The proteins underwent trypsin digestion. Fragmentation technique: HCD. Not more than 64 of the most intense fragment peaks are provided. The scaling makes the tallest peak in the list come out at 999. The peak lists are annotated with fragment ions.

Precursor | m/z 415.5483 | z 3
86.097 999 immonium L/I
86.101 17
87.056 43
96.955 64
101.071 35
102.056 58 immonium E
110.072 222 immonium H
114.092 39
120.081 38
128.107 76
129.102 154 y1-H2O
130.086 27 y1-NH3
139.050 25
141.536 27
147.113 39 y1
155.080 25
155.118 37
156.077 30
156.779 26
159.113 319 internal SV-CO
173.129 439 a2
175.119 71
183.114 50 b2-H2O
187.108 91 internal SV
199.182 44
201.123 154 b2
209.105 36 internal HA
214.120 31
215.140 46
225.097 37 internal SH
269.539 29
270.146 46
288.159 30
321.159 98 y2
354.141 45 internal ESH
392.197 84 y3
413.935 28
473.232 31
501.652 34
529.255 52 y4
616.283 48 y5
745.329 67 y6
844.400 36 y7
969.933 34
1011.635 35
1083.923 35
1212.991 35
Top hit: LSVTVESHAC(pam)K [probable, 90%]
PTMs: propionamide on C10; Formula: C52H89N15O18S; Matched intensity: 75%; Bonds covered: 8 of 10; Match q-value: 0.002; Neutral mass: 1243.623 Da; Order not shown by the fragments: L1-S2, V3-T4